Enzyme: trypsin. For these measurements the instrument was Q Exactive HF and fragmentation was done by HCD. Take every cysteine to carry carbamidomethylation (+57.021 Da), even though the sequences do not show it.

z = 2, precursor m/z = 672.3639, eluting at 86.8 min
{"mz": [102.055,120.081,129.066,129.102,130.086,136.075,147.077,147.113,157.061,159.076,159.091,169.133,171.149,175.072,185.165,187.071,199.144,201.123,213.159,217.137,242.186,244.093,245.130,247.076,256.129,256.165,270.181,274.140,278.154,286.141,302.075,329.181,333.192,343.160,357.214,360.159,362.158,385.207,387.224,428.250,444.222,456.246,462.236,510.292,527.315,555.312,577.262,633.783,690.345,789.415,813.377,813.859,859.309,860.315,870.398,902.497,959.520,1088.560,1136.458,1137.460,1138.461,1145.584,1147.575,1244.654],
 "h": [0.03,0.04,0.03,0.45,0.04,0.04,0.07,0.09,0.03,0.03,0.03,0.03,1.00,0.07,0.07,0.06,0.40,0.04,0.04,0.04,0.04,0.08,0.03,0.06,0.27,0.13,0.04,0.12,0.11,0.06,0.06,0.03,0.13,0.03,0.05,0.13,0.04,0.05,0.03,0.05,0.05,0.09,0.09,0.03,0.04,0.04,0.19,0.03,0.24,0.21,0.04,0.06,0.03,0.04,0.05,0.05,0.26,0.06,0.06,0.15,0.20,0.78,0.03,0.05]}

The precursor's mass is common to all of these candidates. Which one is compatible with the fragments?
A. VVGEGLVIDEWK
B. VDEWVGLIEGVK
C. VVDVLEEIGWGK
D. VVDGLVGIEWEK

A, that is, VVGEGLVIDEWK.

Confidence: 99%
Annotation: 147.113 [y1], 333.192 [y2], 462.236 [y3], 577.262 [y4], 690.345 [y5], 789.415 [y6], 902.497 [y7], 959.520 [y8], 1088.560 [y9], 1145.584 [y10], 1244.654 [y11], 199.144 [b2], 256.165 [b3], 385.207 [b4], 555.312 [b6], 129.102 [y1-H2O], 130.086 [y1-NH3], 444.222 [y3-H2O], 171.149 [a2], 357.214 [a4], 527.315 [a6], 159.076 [internal GE-CO], 185.165 [internal LV-CO], 187.071 [internal GE], 213.159 [internal LV], 244.093 [internal GEG], 270.181 [internal GLV], 286.141 [internal VGE], 343.160 [internal VGEG], 102.055 [imm E], 159.091 [imm W]